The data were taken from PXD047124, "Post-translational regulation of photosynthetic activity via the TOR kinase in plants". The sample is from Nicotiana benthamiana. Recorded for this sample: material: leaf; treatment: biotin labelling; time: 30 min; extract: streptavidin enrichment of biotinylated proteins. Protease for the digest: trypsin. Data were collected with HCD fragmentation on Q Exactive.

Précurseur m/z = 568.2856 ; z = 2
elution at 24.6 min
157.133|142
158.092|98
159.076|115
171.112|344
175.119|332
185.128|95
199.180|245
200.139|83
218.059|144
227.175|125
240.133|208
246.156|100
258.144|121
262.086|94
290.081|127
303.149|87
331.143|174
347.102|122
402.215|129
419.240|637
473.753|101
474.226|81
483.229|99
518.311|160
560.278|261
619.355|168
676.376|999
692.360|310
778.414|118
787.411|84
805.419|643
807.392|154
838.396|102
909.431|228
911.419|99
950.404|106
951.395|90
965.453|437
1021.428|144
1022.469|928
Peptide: IGC(+57.02)EGTVPFR
Est. probability: 90%
Chemical formula: C49H78N14O15S
Calculated mass: 1134.5492 Da
Share of listed intensity explained: 72%
Backbone bonds with an ion: 8 of 9
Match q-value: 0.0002
Observed mass: 1134.557 Da
Residues the ladder does not order: P8-F9
Fragment assignments:
ion	m/z
y1	175.119
y3	419.240
y4	518.311
y5	619.355
y6	676.376
y7	805.419
y8	965.453
y8 2+	483.229
y9	1022.469
b2	171.112
b3	331.143
y1-NH3	158.092
y3-NH3	402.215
y7-H2O	787.411
y8-H2O 2+	474.226
a3	303.149
internal GT	159.076
internal GC(+57.02)	218.059
internal GTV-H2O	240.133
internal GTV	258.144
internal C(+57.02)E-CO	262.086
internal C(+57.02)E	290.081
internal GC(+57.02)E	347.102